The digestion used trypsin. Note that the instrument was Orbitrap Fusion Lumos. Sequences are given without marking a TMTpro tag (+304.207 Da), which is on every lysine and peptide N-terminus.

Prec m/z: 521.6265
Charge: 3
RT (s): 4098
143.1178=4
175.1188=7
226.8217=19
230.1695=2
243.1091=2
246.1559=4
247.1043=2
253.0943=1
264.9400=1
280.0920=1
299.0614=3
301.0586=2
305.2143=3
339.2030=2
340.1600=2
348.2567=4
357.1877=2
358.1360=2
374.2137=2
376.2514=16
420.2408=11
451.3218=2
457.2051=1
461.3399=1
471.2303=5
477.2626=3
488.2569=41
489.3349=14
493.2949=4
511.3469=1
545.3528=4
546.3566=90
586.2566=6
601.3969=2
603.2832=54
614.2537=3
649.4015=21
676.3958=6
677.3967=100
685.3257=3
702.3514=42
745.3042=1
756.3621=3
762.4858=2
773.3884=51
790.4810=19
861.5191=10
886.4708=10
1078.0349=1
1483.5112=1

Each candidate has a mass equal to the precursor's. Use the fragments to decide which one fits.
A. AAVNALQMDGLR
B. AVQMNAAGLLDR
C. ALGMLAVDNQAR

Result: C, ALGMLAVDNQAR. Matches among the b and y ions: 3 for A, 2 for B and 14 for C.

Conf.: confident
Peaks accounted for: 175.1188 y1, 243.1091 internal-NQ, 246.1559 y2, 305.2143 cleaved tag, 348.2567 a1, 357.1877 y3-NH3, 358.1360 internal-DNQ, 374.2137 y3, 376.2514 b1, 457.2051 internal-VDNQ, 461.3399 a2, 471.2303 y4-NH3, 488.2569 y4, 489.3349 b2, 546.3566 b3, 586.2566 y5-NH3, 603.2832 y5, 649.4015 a4, 677.3967 b4, 685.3257 y6-NH3, 702.3514 y6, 756.3621 y7-NH3, 762.4858 a5, 773.3884 y7, 790.4810 b5, 861.5191 b6, 886.4708 y8